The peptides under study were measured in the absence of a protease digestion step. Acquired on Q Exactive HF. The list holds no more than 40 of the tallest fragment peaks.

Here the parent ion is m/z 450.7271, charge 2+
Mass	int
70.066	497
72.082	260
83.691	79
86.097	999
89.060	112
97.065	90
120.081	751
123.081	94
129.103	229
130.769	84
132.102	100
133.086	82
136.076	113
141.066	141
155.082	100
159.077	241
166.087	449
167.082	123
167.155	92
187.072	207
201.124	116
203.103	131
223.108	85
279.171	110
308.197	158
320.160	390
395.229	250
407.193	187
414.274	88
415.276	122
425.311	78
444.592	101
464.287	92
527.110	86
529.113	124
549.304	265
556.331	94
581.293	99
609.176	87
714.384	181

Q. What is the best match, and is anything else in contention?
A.
1. GEPPLSPGF (confidence 99%)

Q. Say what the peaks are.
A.
166.087 y1
223.108 y2
320.160 y3
407.193 y4
714.384 y7
187.072 b2
581.293 b6
159.077 a2
155.082 int. PG
201.124 int. LS
308.197 int. PPL
395.229 int. PPLS
549.304 int. PPLSPG
70.066 Imm-P
86.097 Imm-L/I
120.081 Imm-F

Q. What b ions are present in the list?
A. b2 and b6.

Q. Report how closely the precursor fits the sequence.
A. The deviation from the calculated m/z of 450.7267 is +0.8 ppm.

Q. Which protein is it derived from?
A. Protein Bop (RTL10, Q7L3V2), residues 356 to 364.